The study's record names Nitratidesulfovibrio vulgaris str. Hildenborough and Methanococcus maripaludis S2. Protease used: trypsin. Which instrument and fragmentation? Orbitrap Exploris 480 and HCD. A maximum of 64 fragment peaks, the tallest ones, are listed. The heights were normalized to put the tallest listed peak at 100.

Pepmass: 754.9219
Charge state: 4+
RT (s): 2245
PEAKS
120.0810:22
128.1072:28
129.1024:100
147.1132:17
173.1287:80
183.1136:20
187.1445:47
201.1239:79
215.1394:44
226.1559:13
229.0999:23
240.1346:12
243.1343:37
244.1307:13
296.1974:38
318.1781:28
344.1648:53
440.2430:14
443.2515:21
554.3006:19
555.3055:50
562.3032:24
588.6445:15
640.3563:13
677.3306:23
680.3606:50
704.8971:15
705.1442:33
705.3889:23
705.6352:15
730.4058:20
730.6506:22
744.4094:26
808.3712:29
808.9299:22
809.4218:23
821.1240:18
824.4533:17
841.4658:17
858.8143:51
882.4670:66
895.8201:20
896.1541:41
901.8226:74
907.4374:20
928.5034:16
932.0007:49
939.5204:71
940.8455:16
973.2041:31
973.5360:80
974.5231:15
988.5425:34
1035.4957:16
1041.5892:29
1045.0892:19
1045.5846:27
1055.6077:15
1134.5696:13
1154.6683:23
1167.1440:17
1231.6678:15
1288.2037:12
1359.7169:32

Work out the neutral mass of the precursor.
(m/z − 1.00728) × 4 = 3015.658 Da.

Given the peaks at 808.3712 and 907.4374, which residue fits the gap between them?
Gap 99.0662: valine (V), residue mass 99.0684.

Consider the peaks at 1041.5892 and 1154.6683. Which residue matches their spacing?
The distance between the peaks is 113.0791, which fits the residue mass of leucine or isoleucine (L/I), 113.0841.

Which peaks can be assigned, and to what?
120.08 → imm(F)
129.10 → y1-H2O+
147.11 → y1+
173.13 → a2+
183.11 → b2-H2O+
187.14 → internal TI-CO
201.12 → b2+
215.14 → internal TI
226.16 → internal KP
243.13 → internal IE
244.13 → y2-NH3+
296.20 → b3-H2O+
318.18 → y3+
443.25 → b4+
562.30 → y5+
588.64 → y15+++
677.33 → y6+
680.36 → y12++
744.41 → y13++
808.37 → y7+
808.93 → y14++
858.81 → y22+++
882.47 → y15++
901.82 → y23+++
907.44 → y8+
928.50 → b8+
932.00 → y16++
939.52 → y24+++
973.20 → y25+++
973.54 → y25+++ 13C
988.54 → y17++
1035.50 → y9+
1041.59 → b9+
1045.09 → y18++
1045.58 → y18++ 13C
1055.61 → b18++
1134.57 → y10+
1154.67 → b10+
1359.72 → y12+

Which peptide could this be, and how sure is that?
1. VTIELEDKLLVFEKPKVQVMDMLGNK (0.99)

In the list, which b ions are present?
b2, b4, b8, b9, b10 and b18.

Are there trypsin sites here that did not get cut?
2, C-terminal to K8 and K16.

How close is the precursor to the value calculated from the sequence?
Compared with the calculated m/z (754.9170), the error amounts to +6.5 ppm.